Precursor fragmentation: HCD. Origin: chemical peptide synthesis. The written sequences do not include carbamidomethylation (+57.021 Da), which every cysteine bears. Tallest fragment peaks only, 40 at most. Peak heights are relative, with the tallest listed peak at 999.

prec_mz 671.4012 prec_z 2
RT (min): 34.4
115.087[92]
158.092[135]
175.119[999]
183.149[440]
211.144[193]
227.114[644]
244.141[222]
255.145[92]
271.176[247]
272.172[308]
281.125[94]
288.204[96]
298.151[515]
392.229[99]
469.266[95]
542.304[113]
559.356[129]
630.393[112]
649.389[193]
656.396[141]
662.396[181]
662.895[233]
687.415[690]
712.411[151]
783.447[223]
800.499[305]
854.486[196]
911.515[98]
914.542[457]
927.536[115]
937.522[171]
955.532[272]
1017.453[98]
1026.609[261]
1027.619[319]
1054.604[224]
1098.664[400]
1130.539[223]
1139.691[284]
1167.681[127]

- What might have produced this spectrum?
  SRALNLGAATVLR (confidence 0.99)

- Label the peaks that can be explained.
  y1-17 158.092, y1 175.119, b2-17 227.114, b2 244.141, y2-17 271.176, y2 288.204, b3-17 298.151, b8^2 392.229, b10-18^2 469.266, b5 542.304, y5 559.356, y6 630.393, parent-18^2 662.396, parent-17^2 662.895, y7 687.415, b7 712.411, b8 783.447, y8 800.499, b9 854.486, y9 914.542, a10 927.536, b10-18 937.522, b10 955.532, a11 1026.609, y10 1027.619, b11 1054.604, y11 1098.664, a12 1139.691, b12 1167.681

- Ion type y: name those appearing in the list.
  y1, y2, y5, y6, y7, y8, y9, y10 and y11.

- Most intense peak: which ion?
  For m/z 175.119, the assignment is y1: the last residue (R), charge 1+.

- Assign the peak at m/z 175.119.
  That peak, m/z 175.119, is y1: the last residue (R), charge 1+.

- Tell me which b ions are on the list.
  b2, b5, b7, b8, b9, b10, b11 and b12.